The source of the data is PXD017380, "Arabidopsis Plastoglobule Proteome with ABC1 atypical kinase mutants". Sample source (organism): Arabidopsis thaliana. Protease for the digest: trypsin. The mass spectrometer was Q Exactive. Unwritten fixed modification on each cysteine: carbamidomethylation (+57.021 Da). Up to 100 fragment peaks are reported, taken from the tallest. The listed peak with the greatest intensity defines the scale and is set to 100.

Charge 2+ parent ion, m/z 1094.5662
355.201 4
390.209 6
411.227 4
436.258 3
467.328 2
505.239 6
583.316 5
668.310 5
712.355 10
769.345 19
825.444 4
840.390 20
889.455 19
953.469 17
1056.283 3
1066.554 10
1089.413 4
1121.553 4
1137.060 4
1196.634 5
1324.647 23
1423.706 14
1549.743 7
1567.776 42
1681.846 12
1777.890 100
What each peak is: 355.201: PLGS internal | 390.209: y3+ | 411.227: b4+ | 505.239: y4+ | 668.310: y5+ | 712.355: y12++ | 769.345: y6+ | 840.390: y7+ | 889.455: y16++ | 953.469: y8+ | 1066.554: y9+ | 1324.647: y11+ | 1423.706: y12+ | 1549.743: y14-H2O+ | 1567.776: y14+ | 1777.890: y16+
Peptide: [Gln->pyro-Glu]-QSLVPLGSVEELLATYDSQR [99%]
Bonds covered: 11 of 19
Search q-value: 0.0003
Residues the ladder does not order: Q1-V4, P5-L6, G7-S8, S18-R20